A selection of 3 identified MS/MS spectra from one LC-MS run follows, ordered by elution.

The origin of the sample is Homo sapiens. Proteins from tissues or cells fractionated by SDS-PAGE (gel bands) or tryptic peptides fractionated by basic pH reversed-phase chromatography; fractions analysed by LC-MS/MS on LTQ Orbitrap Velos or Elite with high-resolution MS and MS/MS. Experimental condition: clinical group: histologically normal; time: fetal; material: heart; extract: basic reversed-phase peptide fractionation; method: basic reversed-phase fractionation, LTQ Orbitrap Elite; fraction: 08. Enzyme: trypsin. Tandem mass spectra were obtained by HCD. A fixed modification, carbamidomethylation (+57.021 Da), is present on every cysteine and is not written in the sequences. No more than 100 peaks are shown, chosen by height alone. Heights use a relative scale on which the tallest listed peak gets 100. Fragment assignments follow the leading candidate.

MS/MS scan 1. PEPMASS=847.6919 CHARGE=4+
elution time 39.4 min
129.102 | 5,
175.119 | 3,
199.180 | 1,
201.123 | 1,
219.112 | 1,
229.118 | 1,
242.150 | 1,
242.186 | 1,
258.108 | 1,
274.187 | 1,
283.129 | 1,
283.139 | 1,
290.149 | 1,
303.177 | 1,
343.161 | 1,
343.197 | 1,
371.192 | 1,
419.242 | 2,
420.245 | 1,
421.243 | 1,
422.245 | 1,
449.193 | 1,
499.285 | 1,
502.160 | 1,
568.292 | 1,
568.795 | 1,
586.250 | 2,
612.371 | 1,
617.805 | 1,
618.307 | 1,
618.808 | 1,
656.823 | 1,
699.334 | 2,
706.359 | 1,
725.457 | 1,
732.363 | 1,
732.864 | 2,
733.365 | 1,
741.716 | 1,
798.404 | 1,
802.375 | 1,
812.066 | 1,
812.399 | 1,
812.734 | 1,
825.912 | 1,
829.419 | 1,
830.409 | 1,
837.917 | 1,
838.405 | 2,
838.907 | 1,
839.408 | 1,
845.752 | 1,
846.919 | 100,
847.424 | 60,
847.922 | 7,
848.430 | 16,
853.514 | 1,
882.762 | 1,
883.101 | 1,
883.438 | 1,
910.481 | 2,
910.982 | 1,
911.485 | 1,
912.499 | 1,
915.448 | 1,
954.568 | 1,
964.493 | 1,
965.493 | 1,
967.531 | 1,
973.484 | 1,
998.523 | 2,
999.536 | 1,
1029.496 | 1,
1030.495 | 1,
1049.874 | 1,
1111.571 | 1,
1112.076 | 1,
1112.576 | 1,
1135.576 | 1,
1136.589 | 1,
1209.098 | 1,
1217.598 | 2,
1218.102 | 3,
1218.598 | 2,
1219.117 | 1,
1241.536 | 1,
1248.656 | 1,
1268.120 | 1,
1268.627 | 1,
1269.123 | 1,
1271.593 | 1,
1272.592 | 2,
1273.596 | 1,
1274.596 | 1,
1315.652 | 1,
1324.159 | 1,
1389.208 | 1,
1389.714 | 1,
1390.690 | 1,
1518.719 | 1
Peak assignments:
175.119 y1
242.186 b2
258.108 int GEA
343.197 int LQT
371.192 int GEAL
449.193 y3
499.285 b5
502.160 int PDCE
568.292 y9 2+
568.795 y9 2+ isotope
586.250 y4
612.371 b6
699.334 y5
725.457 b7
798.404 y6
812.066 y20 3+
812.399 y20 3+ isotope
812.734 y20 3+ 2nd isotope
837.917 y14-NH3 2+
845.752 y21 3+
853.514 b8
910.481 y15 2+
910.982 y15 2+ isotope
911.485 y15 2+ 2nd isotope
954.568 b9
998.523 y8
1111.571 y18 2+
1112.076 y18 2+ isotope
1112.576 y18 2+ 2nd isotope
1135.576 y9
1136.589 y9 isotope
1209.098 y20-NH3 2+
1217.598 y20 2+
1218.102 y20 2+ isotope
1218.598 y20 2+ 2nd isotope
1248.656 y10
1268.120 y21 2+
1268.627 y21 2+ isotope
1269.123 y21 2+ 2nd isotope
Likeliest peptide: LKGEALLQTPDCEIKEEGKIHSLVLHNCR
Confidence in the match: 99%
Organism: Homo sapiens

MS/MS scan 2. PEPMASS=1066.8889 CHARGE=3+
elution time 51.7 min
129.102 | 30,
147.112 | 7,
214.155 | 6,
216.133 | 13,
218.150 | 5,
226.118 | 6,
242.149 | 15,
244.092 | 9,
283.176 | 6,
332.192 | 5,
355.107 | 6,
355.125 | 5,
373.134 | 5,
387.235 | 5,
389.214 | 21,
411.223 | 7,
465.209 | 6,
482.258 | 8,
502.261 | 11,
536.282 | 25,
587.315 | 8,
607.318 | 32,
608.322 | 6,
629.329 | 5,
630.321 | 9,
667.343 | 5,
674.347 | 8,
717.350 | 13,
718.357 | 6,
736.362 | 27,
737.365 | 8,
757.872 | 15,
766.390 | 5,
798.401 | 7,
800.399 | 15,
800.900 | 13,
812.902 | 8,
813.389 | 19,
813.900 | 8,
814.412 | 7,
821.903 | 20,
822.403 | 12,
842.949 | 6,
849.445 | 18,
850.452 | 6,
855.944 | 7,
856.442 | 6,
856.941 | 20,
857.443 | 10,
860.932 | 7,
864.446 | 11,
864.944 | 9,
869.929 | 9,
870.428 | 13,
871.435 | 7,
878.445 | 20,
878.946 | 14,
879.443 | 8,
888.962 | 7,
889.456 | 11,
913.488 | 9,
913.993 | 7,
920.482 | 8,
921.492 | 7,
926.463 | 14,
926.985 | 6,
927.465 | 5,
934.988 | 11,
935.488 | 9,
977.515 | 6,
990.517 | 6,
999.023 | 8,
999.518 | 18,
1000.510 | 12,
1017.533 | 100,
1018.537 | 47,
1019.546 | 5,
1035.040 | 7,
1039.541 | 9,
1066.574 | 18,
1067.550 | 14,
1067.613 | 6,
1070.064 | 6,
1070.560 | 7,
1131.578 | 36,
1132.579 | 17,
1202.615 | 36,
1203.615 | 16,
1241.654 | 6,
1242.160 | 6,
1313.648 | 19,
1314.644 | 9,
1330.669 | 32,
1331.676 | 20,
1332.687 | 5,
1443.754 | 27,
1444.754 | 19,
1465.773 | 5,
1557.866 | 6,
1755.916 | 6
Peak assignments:
129.102 y1-H2O
147.112 y1
214.155 int QI-CO
218.150 y2
242.149 int QI
244.092 int DQ
283.176 int PGK
332.192 y3
355.125 int EDQ-H2O
373.134 int EDQ
387.235 b3
389.214 y4
411.223 int PALE
482.258 int PALEA
502.261 b4
536.282 y5
607.318 y6
608.322 y6 isotope
629.329 int PALEAF
630.321 b5
717.350 b6
718.357 b6 isotope
736.362 y7
737.365 y7 isotope
757.872 b14 2+
812.902 b15-H2O 2+
813.389 b15-NH3 2+
814.412 b7
821.903 b15 2+
822.403 b15 2+ isotope
842.949 y16 2+
849.445 y8
850.452 y8 isotope
869.929 b16-NH3 2+
870.428 b16-NH3 2+ isotope
878.445 b16 2+
878.946 b16 2+ isotope
879.443 b16 2+ 2nd isotope
920.482 y9
921.492 y9 isotope
934.988 b17 2+
935.488 b17 2+ isotope
999.023 b18 2+
999.518 b9
1017.533 y10
1018.537 y10 isotope
1019.546 y10 2nd isotope
1131.578 y11
1132.579 y11 isotope
1202.615 y12
1203.615 y12 isotope
1241.654 y24 2+
1242.160 y24 2+ isotope
1313.648 y13-NH3
1314.644 y13-NH3 isotope
1330.669 y13
1331.676 y13 isotope
1332.687 y13 2nd isotope
1443.754 y14
1444.754 y14 isotope
Likeliest peptide: [+43.0058]-SKKDQSPGKGTLEDQIIQANPALEAFGNAK
Confidence in the match: 98%
Organism: Homo sapiens

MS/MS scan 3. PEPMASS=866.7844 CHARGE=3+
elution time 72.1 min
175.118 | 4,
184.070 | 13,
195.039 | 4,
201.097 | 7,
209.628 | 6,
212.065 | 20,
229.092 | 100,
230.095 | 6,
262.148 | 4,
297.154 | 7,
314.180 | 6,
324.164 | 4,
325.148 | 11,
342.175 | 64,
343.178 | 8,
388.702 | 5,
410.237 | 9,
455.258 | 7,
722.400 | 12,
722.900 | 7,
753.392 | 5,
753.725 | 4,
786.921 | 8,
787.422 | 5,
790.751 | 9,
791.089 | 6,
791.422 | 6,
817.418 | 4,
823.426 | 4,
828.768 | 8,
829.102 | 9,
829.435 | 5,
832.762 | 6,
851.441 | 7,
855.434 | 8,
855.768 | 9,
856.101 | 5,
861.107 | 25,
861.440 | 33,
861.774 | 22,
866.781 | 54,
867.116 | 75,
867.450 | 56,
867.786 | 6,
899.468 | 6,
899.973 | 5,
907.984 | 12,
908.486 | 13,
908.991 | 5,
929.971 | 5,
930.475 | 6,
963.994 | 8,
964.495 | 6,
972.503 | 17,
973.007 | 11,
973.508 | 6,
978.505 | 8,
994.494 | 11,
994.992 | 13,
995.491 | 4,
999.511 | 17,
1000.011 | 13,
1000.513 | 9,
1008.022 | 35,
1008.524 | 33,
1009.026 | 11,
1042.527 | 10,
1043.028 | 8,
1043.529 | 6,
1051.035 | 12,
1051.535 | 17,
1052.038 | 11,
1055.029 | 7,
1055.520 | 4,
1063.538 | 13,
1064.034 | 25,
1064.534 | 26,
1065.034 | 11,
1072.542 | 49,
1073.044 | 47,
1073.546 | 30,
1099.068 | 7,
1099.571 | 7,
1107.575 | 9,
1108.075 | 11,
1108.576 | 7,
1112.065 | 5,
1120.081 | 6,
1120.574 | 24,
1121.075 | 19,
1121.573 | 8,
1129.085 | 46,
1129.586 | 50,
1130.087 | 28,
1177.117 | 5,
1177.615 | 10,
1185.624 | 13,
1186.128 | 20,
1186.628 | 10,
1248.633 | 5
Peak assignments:
175.118 y1
201.097 a2
209.628 y3 2+
212.065 b2-NH3
229.092 b2
230.095 b2 isotope
262.148 y2
314.180 a3
324.164 b3-H2O
325.148 b3-NH3
342.175 b3
343.178 b3 isotope
388.702 y6 2+
455.258 b4
722.400 y12 2+
722.900 y12 2+ isotope
786.921 y13 2+
787.422 y13 2+ isotope
790.751 y20 3+
791.089 y20 3+ isotope
791.422 y20 3+ 2nd isotope
828.768 y21 3+
829.102 y21 3+ isotope
829.435 y21 3+ 2nd isotope
851.441 y14 2+
861.107 precursor-NH3 3+
861.440 precursor-NH3 3+ isotope
861.774 precursor-NH3 3+ 2nd isotope
866.781 precursor 3+
867.116 precursor 3+ isotope
867.450 precursor 3+ 2nd isotope
867.786 precursor 3+ 3rd isotope
899.468 y15-NH3 2+
899.973 y15-NH3 2+ isotope
907.984 y15 2+
908.486 y15 2+ isotope
908.991 y15 2+ 2nd isotope
963.994 y16-NH3 2+
964.495 y16-NH3 2+ isotope
972.503 y16 2+
973.007 y16 2+ isotope
973.508 y16 2+ 2nd isotope
999.511 y17-NH3 2+
1000.011 y17-NH3 2+ isotope
1000.513 y17-NH3 2+ 2nd isotope
1008.022 y17 2+
1008.524 y17 2+ isotope
1009.026 y17 2+ 2nd isotope
1063.538 y18-H2O 2+
1064.034 y18-NH3 2+
1064.534 y18-NH3 2+ isotope
1065.034 y18-NH3 2+ 2nd isotope
1072.542 y18 2+
1073.044 y18 2+ isotope
1073.546 y18 2+ 2nd isotope
1120.081 y19-H2O 2+
1120.574 y19-NH3 2+
1121.075 y19-NH3 2+ isotope
1121.573 y19-NH3 2+ 2nd isotope
1129.085 y19 2+
1129.586 y19 2+ isotope
1130.087 y19 2+ 2nd isotope
1177.117 y20-NH3 2+
1177.615 y20-NH3 2+ isotope
1185.624 y20 2+
1186.128 y20 2+ isotope
1186.628 y20 2+ 2nd isotope
Likeliest peptide: NNLLQ[+0.9840]AELEELRAVVEQTERSR
Confidence in the match: 99%